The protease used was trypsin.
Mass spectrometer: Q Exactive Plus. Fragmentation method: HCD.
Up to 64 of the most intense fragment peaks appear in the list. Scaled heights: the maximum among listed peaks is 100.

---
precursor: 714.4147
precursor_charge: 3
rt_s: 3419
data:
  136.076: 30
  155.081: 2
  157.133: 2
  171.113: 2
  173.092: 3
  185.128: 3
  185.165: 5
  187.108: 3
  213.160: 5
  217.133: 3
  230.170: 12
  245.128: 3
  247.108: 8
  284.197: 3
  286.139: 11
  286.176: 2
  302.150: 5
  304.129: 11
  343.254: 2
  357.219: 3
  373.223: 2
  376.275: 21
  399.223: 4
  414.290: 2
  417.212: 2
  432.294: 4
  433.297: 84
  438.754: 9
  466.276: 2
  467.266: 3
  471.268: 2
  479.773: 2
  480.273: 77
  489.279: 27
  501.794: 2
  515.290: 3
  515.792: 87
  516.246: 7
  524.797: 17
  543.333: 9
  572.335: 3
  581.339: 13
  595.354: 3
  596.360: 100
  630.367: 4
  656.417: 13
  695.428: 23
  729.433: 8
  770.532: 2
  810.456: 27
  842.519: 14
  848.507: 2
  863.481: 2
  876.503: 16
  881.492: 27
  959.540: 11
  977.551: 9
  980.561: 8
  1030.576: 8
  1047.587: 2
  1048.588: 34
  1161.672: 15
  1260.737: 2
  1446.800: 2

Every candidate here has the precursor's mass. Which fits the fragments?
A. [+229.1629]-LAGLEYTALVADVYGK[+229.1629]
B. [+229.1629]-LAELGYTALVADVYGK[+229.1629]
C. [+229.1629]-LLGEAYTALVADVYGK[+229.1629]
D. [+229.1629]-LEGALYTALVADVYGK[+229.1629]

B = [+229.1629]-LAELGYTALVADVYGK[+229.1629]. The matched b and y ions number 15 for A, 17 for B, 14 for C and 14 for D.

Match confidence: secure
Fragment matches:
- imm Y, 136.08
- internal TA-H2O, 155.08
- internal AL-CO, 157.13
- internal LG, 171.11
- internal TA, 173.09
- internal AL, 185.13
- internal LV-CO, 185.17
- internal LV, 213.16
- tag ion, 230.17
- internal ALV, 284.20
- internal VAD, 286.14
- internal TAL, 286.18
- b1, 343.25
- y1, 376.28
- internal LVAD, 399.22
- b2, 414.29
- y2, 433.30
- b3, 543.33
- y3, 596.36
- b4, 656.42
- y4, 695.43
- y5, 810.46
- a6, 848.51
- y6-H2O, 863.48
- b6, 876.50
- y6, 881.49
- b7-H2O, 959.54
- b7, 977.55
- y7, 980.56
- b8-H2O, 1030.58
- b8, 1048.59
- b9, 1161.67
- b10, 1260.74
- b12, 1446.80